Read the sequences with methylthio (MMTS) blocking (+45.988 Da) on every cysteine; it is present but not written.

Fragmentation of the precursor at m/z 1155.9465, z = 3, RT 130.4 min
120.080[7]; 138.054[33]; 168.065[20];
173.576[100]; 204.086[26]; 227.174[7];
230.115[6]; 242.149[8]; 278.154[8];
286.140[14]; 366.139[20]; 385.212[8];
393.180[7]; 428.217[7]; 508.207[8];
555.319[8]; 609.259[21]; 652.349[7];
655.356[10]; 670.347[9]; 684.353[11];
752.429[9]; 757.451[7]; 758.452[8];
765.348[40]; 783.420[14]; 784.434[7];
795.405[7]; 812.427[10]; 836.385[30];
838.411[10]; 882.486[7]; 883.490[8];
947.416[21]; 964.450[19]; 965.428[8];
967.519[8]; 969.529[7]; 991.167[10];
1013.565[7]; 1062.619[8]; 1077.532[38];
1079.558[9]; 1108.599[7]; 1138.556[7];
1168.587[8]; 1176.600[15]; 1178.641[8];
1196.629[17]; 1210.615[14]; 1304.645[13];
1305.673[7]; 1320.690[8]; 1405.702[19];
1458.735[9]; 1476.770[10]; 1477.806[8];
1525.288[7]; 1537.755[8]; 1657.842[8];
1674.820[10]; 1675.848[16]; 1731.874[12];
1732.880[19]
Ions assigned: {"internal LL": 227.17, "internal TQ": 230.12, "internal LQ": 242.15, "y2": 278.15, "b3": 286.14, "b4": 385.21, "y3": 393.18, "internal ENAL": 428.22, "y4": 508.21, "b6": 555.32, "y5": 609.26, "b7": 684.35, "y7": 765.35, "b8": 783.42, "y8": 836.39, "b9": 882.49, "b9 isotope": 883.49, "y9-NH3": 947.42, "y9": 964.45, "y10": 1077.53, "y11": 1176.60, "b12": 1196.63, "y12": 1304.65, "y13": 1405.70, "y14-H2O": 1458.74, "b15-NH3": 1476.77, "y16-NH3": 1657.84, "y16": 1674.82, "y17": 1731.87, "y17 isotope": 1732.88}
Top hit: GLDVGLEVVENALLALQGPTATQVLQAGVTDDMK - 99%
Protein: Aminomethyltransferase, mitochondrial (Amt, Q8CFA2); Protein positions: 167-200; Taxon: Mus musculus; Residues whose order the peaks leave open: G1-D3, G5-L6, E10-A12, L13-Q17, P19-A21, G28-V29, M33-K34

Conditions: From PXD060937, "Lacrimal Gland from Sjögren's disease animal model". The origin of the sample is Mus musculus. Sample conditions: material: lacrimal gland; strain: BALB/c; health: healthy control; time: 38 weeks of age; extract: urea lysate, S-Trap tryptic digest. The digest was prepared with trypsin. Fragment spectra were generated by HCD and measured on Orbitrap Fusion ETD.